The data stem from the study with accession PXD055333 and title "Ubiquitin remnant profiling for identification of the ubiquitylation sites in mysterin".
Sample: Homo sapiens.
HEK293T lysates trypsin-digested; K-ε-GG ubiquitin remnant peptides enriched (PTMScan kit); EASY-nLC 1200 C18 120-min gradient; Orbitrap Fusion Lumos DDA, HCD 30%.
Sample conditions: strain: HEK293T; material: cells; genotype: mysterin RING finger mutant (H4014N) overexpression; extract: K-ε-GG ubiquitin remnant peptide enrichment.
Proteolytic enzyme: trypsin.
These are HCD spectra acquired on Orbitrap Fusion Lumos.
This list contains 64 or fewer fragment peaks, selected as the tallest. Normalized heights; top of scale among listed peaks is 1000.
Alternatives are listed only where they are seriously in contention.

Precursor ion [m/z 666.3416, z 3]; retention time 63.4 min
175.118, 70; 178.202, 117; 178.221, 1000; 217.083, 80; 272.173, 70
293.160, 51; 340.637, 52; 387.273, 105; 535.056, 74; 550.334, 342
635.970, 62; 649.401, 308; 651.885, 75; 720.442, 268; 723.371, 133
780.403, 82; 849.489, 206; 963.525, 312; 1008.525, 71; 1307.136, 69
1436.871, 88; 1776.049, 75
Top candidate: ESLK[GG]ANNYNEAVYLVR
Confidence: confident
Elemental formula: C87H137N25O29
Theoretical neutral mass: 1996.0014 Da
Bonds covered: 8 of 15
Protein match: Nuclear cap-binding protein subunit 1 (NCBP1, Q09161)
Location: 114-129
Species: Homo sapiens
Precursor neutral mass: 1996.003 Da
Order not shown by the fragments: E1-S2, L3-Y8, L14-V15
Matched peaks:
175.118 y1
217.083 b2
387.273 y3
550.334 y4
649.401 y5
720.442 y6
849.489 y7
963.525 y8